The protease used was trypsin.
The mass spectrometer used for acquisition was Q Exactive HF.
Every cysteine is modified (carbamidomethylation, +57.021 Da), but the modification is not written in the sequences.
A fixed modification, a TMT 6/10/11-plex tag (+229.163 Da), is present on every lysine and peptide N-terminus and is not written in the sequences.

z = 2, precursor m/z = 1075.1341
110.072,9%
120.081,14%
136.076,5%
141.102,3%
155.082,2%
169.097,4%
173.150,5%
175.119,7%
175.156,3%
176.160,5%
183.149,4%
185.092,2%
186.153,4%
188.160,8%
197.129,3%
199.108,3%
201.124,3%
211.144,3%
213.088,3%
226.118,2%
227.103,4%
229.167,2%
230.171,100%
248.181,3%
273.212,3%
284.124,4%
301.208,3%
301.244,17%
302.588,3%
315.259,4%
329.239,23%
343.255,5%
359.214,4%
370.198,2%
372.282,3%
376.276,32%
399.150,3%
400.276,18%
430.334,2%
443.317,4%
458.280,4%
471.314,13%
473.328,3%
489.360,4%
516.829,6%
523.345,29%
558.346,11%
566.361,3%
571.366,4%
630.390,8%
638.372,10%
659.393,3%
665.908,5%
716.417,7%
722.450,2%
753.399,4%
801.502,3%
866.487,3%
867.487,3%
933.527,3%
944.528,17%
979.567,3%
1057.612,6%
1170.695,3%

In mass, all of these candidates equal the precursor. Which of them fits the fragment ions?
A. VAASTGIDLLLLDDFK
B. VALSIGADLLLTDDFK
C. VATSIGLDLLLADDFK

The peptide is VAASTGIDLLLLDDFK (A).

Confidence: 99%
Ions assigned:
  376.276 y_1
  523.345 y_2
  638.372 y_3
  753.399 y_4
  866.487 y_5
  979.567 y_6
  329.239 b_1
  400.276 b_2
  471.314 b_3
  558.346 b_4
  659.393 b_5
  716.417 b_6
  944.528 b_8
  1057.612 b_9
  1170.695 b_10
  301.244 a_1
  372.282 a_2
  443.317 a_3
  120.081 F immonium
  230.171 whole tag
  867.487 y_5 M+1